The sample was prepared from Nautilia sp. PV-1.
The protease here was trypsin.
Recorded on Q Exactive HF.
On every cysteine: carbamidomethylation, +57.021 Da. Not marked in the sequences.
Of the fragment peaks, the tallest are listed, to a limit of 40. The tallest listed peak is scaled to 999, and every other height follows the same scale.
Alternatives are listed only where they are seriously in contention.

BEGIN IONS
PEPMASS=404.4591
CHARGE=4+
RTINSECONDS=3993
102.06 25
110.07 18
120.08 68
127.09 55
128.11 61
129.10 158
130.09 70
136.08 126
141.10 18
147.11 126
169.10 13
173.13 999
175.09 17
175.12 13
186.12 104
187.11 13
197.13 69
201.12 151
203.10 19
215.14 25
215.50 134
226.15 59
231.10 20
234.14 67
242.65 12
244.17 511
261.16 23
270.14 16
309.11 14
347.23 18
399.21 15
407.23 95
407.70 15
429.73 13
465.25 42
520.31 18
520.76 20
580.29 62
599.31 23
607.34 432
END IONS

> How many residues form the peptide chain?
Residues: 14.

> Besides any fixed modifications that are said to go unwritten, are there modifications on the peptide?
No modifications to list.

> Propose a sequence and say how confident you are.
NVELTEAMKDHISK (very high, 99%)

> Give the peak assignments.
102.06 immonium E
110.07 immonium H
129.10 y1-H2O+
130.09 y1-NH3+
147.11 y1+
186.12 a2+
234.14 y2+
242.65 y4++
347.23 y3+
429.73 y7++
465.25 y8++
520.76 y9-H2O++
580.29 y10++
599.31 y5+

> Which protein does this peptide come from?
Ribosome hibernation promoting factor (NAMH_0838, B9L9D3, Nautilia profundicola), residues 9 to 22.

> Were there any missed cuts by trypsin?
Cleavage was missed after K9, for a total of 1.

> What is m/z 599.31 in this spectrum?
The annotation at m/z 599.31 is y5+, which stands for the last 5 residues (DHISK), charge 1+.